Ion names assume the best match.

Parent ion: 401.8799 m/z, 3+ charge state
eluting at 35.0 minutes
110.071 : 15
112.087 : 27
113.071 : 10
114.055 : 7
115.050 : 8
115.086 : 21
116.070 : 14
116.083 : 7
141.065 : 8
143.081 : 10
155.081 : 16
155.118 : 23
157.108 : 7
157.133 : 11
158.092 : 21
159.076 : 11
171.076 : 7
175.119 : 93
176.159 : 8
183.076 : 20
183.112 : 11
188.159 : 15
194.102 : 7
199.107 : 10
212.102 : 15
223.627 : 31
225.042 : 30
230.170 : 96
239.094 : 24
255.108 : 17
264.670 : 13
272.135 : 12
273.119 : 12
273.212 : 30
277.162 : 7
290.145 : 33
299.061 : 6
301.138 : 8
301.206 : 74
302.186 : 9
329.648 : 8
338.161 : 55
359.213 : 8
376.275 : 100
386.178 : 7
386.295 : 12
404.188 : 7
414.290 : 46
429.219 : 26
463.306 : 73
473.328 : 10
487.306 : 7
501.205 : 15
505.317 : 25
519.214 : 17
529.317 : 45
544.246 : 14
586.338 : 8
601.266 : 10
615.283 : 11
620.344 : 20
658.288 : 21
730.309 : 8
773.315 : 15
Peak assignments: y1 +R 175.119, y2 +D 290.145, y3^2 +R 223.627, y6^2 +GGD 338.161, b1 +(+229.16)-A 301.206, b2 +L 414.290, b3 +D 529.317, b4 +G 586.338, y1-H2O 157.108, y1-NH3 158.092, y2-H2O 272.135, y2-NH3 273.119, y3-NH3 429.219, y4-NH3 544.246, y5-NH3 601.266, y5-NH3^2 301.138, y6-NH3 658.288, y6-NH3^2 329.648, y7-NH3 773.315, a1 273.212, a2 386.295, int. GG 115.050, int. GGDR 386.178, imm R-NH3 112.087, intact tag 230.170
Putative IDs: {"(+229.16)-ALDGGDRDR": "99%"}
Molecular formula: C45[13C]4H83N16[15N]O18
Monoisotopic mass: 1202.6207 Da
Error: -2.3 ppm
Explained intensity: 53%
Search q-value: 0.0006
From protein: Splicing factor, arginine/serine-rich 19 (SCAF1, Q9H7N4)
Position in protein: 772-780
Species: Homo sapiens
Precursor neutral mass: 1202.618 Da
Residues whose order the peaks leave open: G5-D6

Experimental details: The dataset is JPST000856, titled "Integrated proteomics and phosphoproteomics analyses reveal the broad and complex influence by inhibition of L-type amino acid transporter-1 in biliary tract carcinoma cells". Sample source (organism): Homo sapiens. The sample: strain: KKU-213; material: biliary tract cancer cells; extract: whole proteome. Enzyme: trypsin. Tandem mass spectra were obtained on Q Exactive.